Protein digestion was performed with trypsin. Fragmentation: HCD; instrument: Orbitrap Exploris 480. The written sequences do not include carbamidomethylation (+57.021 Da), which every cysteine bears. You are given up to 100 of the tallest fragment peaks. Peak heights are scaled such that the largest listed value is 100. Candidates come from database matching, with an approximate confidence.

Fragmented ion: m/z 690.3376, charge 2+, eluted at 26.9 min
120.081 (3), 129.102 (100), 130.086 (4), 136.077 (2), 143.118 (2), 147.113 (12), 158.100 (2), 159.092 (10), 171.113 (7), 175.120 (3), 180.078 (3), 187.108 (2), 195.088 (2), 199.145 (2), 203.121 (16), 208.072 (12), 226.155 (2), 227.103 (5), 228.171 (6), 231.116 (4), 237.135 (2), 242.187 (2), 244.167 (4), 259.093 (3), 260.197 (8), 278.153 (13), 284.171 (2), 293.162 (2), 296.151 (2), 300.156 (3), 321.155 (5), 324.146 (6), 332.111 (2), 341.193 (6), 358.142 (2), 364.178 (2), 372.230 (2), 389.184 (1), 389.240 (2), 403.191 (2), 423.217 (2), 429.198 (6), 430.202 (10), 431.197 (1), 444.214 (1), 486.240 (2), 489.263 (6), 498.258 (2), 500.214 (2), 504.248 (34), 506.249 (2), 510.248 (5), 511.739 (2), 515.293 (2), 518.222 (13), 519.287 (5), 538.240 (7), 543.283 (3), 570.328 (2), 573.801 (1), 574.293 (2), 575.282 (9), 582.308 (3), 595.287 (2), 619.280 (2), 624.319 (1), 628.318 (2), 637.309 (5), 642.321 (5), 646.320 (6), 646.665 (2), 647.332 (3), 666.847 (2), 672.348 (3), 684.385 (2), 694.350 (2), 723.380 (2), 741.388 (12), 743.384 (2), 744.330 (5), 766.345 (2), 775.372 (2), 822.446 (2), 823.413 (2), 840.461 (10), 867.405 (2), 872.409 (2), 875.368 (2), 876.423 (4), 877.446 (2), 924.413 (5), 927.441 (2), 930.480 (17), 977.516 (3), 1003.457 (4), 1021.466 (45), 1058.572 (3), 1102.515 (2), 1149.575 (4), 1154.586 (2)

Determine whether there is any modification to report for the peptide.
No.

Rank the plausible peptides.
MVKPGTFDPEMK
Confidence in the match: almost certain, 99%

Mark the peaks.
imm(F) at 120.081, y1-H2O at 129.102, y1-NH3 at 130.086, y1 at 147.113, a2 at 203.121, b2 at 231.116, y2 at 278.153, internal-PEM at 358.142, y3-H2O at 389.184, b8-NH3^2 at 430.202, y4-H2O at 486.240, y4 at 504.248, internal-PGTFD at 518.222, y10^2 at 575.282, y5 at 619.280, b7-H2O at 743.384, y6 at 766.345, b8 at 876.423, y8 at 924.413, y9-H2O at 1003.457, y9 at 1021.466, b10 at 1102.515, y10 at 1149.575

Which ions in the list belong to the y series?
y1, y2, y4, y5, y6, y8, y9 and y10.